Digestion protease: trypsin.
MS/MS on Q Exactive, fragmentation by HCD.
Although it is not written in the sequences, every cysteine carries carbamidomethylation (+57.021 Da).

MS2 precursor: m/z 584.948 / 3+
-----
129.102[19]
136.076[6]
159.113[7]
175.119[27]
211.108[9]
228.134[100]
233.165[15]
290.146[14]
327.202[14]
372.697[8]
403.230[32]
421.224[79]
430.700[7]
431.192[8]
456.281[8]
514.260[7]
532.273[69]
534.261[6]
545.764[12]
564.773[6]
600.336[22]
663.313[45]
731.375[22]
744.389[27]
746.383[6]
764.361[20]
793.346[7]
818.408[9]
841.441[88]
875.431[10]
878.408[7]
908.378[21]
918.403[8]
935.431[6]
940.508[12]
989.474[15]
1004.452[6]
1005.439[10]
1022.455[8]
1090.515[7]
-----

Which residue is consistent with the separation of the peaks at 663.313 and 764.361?
The observed gap, 101.048, agrees with the residue mass of threonine (T), 101.048.

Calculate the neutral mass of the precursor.
1751.822 Da, the result of (m/z minus 1.00728) times 3.

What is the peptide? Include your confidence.
KLDVSGMSGNTMEIDR
ID confidence: 0.99
Next best: none

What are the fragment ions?
532.273 -> y4, 663.313 -> y5, 403.230 -> y3, 175.119 -> y1, 600.336 -> b6, 731.375 -> b7, 764.361 -> y6, 989.474 -> b10, 290.146 -> y2, 545.764 -> b11++, 1005.439 -> y9-NH3, 875.431 -> b9, 818.408 -> b8, 918.403 -> y8-NH3, 1022.455 -> y9, 456.281 -> b4, 431.192 -> y7-NH3++, 430.700 -> y7-H2O++, 878.408 -> y7, 1090.515 -> b11, 514.260 -> y4-H2O, 935.431 -> y8, 1004.452 -> y9-H2O
Probably mixed in: INVPPLTEER/2 at m/z 584.32, with 228.134 -> b2, 327.202 -> b3, 744.389 -> y6, 841.441 -> y7, 940.508 -> y8